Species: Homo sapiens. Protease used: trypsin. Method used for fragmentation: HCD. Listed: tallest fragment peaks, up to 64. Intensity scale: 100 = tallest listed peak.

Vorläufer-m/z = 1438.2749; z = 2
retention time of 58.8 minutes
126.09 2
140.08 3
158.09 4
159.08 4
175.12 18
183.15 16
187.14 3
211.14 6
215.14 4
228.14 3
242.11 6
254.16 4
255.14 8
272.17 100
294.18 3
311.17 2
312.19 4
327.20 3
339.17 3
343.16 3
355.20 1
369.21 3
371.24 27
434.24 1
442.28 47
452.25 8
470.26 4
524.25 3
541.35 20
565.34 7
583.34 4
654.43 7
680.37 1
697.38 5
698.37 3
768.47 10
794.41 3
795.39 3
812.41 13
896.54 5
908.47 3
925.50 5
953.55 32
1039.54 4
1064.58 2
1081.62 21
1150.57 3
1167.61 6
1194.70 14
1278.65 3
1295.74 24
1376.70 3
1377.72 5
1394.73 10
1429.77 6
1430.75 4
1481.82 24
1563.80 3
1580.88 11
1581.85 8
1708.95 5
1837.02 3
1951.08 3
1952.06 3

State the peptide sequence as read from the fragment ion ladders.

With m/z 1438.2749 and charge 2+, the precursor has a neutral mass of 2874.535 Da.

y series, read from the C-terminus, starting from water plus a proton (19.018):
y1 175.12: +156.10 = R
y2 272.17: +97.05 = P
y3 371.24: +99.07 = V
y4 442.28: +71.04 = A
y5 541.35: +99.07 = V
y6 654.43: +113.08 = L/I
y7 768.47: +114.04 = N
y8 896.54: +128.07 = Q
y9 953.55: +57.01 = G
y10 1081.62: +128.07 = Q
y11 1194.70: +113.08 = L/I
y12 1295.74: +101.04 = T
y13 1481.82: +186.08 = W
y14 1580.88: +99.06 = V
y15 1708.95: +128.07 = Q
y16 1837.02: +128.07 = Q
Last y ion to whole peptide (MH+): 1038.52 = a gap (residues unknown)

Start at 1.007 (a proton) and follow the b series from the N-terminus:
b2 211.14: +210.13 = perhaps L/I + P (order unknown)
b3 312.19: +101.05 = T
b4 369.21: +57.02 = G
b5 470.26: +101.05 = T
b6 583.34: +113.08 = L/I
b7 697.38: +114.04 = N
b8 812.41: +115.03 = D
b9 925.50: +113.09 = L/I
b10 1039.54: +114.04 = N
b11 1167.61: +128.07 = Q
b13 1394.73: +227.12 = perhaps A + R, or L/I + N, or Q + V (order unknown)

Reading, N- to C-terminus: (210.13 Da)TGTLNDLNQQVWTLQGQNLVAVPR (unresolved stretches are given as masses). I and L are not distinguished.

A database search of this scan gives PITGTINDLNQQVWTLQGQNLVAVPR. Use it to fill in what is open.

PI weighs 210.137, for the gap of 210.13.
The peptide's calculated mass is 2874.535 Da.

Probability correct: 99%
Peak assignments: 158.09 (y1-NH3) | 159.08 (int TG) | 175.12 (y1) | 183.15 (a2) | 187.14 (int IT-CO) | 211.14 (b2) | 215.14 (int IT) | 228.14 (int IN) | 254.16 (y2-H2O) | 255.14 (y2-NH3) | 272.17 (y2) | 294.18 (b3-H2O) | 312.19 (b3) | 327.20 (int NLV) | 343.16 (int IND) | 369.21 (b4) | 371.24 (y3) | 442.28 (y4) | 452.25 (b5-H2O) | 470.26 (b5) | 541.35 (y5) | 565.34 (b6-H2O) | 583.34 (b6) | 654.43 (y6) | 680.37 (b7-NH3) | 697.38 (b7) | 768.47 (y7) | 794.41 (b8-H2O) | 795.39 (b8-NH3) | 812.41 (b8) | 896.54 (y8) | 908.47 (b9-NH3) | 925.50 (b9) | 953.55 (y9) | 1039.54 (b10) | 1064.58 (y10-NH3) | 1081.62 (y10) | 1150.57 (b11-NH3) | 1167.61 (b11) | 1194.70 (y11) | 1278.65 (b12-NH3) | 1295.74 (y12) | 1377.72 (b13-NH3) | 1394.73 (b13) | 1429.77 (p-NH3²⁺) | 1481.82 (y13) | 1563.80 (b14-NH3) | 1580.88 (y14) | 1708.95 (y15) | 1837.02 (y16)